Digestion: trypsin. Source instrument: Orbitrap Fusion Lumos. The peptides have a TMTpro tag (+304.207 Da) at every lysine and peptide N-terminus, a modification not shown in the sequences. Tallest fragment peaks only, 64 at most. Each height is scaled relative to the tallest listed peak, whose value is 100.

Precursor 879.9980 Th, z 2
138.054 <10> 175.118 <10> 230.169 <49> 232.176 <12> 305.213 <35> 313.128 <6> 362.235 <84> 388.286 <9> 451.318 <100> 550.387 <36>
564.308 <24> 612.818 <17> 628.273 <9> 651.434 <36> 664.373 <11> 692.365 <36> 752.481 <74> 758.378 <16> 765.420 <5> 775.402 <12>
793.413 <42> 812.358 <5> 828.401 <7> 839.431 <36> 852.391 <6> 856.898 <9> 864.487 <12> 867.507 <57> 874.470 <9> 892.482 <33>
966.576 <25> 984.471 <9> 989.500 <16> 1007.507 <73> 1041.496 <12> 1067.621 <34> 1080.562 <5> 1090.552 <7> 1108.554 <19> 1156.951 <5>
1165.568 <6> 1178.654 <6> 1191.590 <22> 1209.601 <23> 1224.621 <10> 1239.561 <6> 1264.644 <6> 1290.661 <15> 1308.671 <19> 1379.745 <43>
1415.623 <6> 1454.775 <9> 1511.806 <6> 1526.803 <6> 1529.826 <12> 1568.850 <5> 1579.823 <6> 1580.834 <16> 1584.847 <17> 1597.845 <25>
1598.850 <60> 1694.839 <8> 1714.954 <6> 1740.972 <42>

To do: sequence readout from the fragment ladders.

Neutral precursor mass: 1757.981 Da, from m/z 879.9980 at charge 2+.

y ladder, starting at 19.018 for water plus a proton, read from the C-terminus:
y1 451.318: +432.300 = K(+304.21)
y2 550.387: +99.069 = V
y3 651.434: +101.047 = T
y4 752.481: +101.047 = T
y5 867.507: +115.026 = D
y6 966.576: +99.069 = V
y7 1067.621: +101.045 = T
The gap from the last y ion to the whole peptide (MH+) is 691.37, which corresponds to residues not identified by this step

Start at 1.007 (a proton) and follow the b series from the N-terminus:
b1 362.235: +361.228 = G with the terminal +304.21
b(n) 564.308: +202.073 = a gap (could be A + M, or C + V, or D + S, in either order)
b(n) 692.365: +128.057 = Q
b(n) 793.413: +101.048 = T
b(n) 892.482: +99.069 = V
b(n) 1007.507: +115.025 = D
b(n) 1108.554: +101.047 = T
b(n) 1209.601: +101.047 = T
b(n) 1308.671: +99.070 = V
Taking water and the last b ion from MH+ leaves 432.31 = K(+304.21)

Putting the steps together: G[gap 202.073]QTVDTTVK. This is not a full sequence.

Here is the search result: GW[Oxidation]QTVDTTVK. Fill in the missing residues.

W[Oxidation] weighs 202.074, for the gap of 202.073.
Total: 1757.981 Da calculated, 1757.981 Da from the precursor.

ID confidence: fairly high, 90%
Ion assignments:
451.32	y1
550.39	y2
651.43	y3
752.48	y4
867.51	y5
966.58	y6
1067.62	y7
362.24	b1
564.31	b2
692.37	b3
793.41	b4
892.48	b5
1007.51	b6
1108.55	b7
1209.60	b8
1308.67	b9
1178.65	y8-NH3
1379.75	y9-H2O
775.40	b4-H2O
874.47	b5-H2O
989.50	b6-H2O
1090.55	b7-H2O
1191.59	b8-H2O
1290.66	b9-H2O
664.37	a3
765.42	a4
864.49	a5
1080.56	a7
305.21	tag ion